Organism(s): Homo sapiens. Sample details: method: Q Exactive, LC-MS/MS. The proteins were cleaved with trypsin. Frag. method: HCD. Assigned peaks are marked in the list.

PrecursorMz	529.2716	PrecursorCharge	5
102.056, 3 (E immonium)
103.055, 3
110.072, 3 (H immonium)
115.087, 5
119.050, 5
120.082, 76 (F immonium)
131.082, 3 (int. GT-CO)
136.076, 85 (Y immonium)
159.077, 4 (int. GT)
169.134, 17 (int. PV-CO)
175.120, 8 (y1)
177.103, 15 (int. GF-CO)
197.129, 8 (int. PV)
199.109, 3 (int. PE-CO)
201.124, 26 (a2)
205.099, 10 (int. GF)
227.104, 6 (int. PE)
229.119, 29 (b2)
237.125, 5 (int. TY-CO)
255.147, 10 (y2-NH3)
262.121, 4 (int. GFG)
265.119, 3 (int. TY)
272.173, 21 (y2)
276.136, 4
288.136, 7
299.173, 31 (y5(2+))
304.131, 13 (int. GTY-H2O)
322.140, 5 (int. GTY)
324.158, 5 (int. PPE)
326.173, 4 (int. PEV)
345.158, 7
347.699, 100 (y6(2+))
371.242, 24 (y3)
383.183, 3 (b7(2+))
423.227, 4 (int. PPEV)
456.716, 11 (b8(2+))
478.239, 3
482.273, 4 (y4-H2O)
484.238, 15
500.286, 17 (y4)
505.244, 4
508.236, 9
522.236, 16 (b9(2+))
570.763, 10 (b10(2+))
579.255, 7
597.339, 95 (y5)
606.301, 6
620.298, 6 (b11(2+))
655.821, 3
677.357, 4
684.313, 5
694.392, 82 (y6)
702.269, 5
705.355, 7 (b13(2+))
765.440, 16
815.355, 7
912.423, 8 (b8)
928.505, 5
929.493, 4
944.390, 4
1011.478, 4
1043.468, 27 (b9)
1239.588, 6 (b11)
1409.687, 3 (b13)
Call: VELNDGHFMPVLGFGTYAPPEVPR
Confidence: 99%
Next best: -
Molecular formula: C122H180N30O34S | Calculated mass: 2641.2999 Da | Error: +8.2 ppm | Explained intensity: 86% | Bond coverage: 13 of 23 | Protein: Aldo-keto reductase family 1 member C4 (AKR1C4, P17516) | Residues: 8-31 | Species: Homo sapiens | Neutral mass: 2641.322 Da | Order not shown by the fragments: V1-E2, L3-H7, L12-G13, F14-A18